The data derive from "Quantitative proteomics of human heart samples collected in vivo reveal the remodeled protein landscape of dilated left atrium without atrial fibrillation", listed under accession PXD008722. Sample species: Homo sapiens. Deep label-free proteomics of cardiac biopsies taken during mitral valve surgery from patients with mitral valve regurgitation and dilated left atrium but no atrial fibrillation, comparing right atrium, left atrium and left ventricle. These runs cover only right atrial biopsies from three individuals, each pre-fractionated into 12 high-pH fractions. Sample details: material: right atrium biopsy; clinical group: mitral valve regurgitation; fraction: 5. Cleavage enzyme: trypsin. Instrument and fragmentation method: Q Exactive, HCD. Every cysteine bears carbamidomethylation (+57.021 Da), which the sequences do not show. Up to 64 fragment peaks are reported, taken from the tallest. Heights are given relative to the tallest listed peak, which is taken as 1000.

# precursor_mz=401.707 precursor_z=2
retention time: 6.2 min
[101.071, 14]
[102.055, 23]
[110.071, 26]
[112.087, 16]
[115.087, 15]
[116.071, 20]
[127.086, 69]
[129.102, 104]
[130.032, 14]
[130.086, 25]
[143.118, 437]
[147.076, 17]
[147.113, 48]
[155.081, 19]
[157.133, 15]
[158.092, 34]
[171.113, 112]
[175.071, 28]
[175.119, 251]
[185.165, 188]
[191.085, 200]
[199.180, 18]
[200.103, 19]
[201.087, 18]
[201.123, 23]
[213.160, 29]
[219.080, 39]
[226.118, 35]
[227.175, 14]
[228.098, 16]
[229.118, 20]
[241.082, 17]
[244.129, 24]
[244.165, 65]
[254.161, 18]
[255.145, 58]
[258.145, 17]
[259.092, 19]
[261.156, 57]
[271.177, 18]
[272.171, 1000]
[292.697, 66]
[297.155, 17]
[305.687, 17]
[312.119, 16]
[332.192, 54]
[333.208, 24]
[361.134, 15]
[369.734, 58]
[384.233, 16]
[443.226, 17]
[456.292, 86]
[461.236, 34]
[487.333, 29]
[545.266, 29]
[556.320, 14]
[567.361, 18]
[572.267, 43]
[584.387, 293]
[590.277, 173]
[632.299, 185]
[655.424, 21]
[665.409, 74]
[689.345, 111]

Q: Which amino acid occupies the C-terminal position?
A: Arginine, R.

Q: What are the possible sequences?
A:
* AVSSADPR [fairly high]

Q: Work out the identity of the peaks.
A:
mz,ion
272.171,y2
143.118,a2
175.119,y1
632.299,y6
171.113,b2
255.145,y2-NH3
158.092,y1-NH3
545.266,y5
175.071,SS internal
254.161,y2-H2O
147.076,SS-CO internal
258.145,b3
112.087,immonium R-NH3
361.134,SSAD internal

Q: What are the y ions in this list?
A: y1, y2, y5 and y6.

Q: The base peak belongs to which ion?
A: Ion: y2. m/z: 272.171. Corresponds to the last 2 residues (PR), charge 1+.